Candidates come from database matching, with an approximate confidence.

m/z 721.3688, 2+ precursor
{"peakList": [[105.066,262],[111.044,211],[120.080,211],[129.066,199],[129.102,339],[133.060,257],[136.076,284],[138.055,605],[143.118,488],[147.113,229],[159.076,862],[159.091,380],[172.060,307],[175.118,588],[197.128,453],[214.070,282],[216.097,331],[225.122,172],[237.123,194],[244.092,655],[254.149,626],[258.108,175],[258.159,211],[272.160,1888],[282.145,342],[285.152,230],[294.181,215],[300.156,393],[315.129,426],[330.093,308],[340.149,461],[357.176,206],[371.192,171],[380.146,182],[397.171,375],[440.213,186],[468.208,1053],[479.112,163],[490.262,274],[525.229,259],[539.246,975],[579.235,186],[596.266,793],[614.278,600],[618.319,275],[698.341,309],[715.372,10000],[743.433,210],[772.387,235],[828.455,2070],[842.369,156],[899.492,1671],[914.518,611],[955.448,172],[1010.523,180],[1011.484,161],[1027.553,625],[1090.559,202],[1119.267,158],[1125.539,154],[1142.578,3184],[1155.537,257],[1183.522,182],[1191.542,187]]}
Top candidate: E(cam)IDQALPGASVER
How sure: uncertain, 40%
Other possibilities: (cam)-EIDQALPGASVER (outside chance, 30%)
The doubt is over which residue is modified.
What each peak is, assuming the first:
715.372,y7
1142.578,y11
828.455,y8
272.160,a2
899.492,y9
159.076,a1
596.266,b5-H2O
244.092,int DQ
1027.553,y10
614.278,b5
175.118,y1
315.129,int DQA
300.156,b2
397.171,b3-H2O
282.145,b2-H2O
216.097,int GAS
698.341,y7-NH3
618.319,y6
490.262,y4
525.229,b4-H2O
357.176,int IDQ
129.066,int GA
1010.523,y10-NH3

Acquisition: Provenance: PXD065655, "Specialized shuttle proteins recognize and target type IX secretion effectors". Origin (species): Flavobacterium johnsoniae. Conditions of this sample: strain: CJ1827 (streptomycin-resistant derivative of ATCC 17061); material: cell lysate; medium: Casitone Yeast Extract (CYE); extract: anti-GFP co-immunoprecipitation after DSSO cross-linking. Protease used: trypsin. Instrument of acquisition: Q Exactive Plus. Peaks come from MaxQuant's processed lists, in which most multiply charged fragments are given as 1+.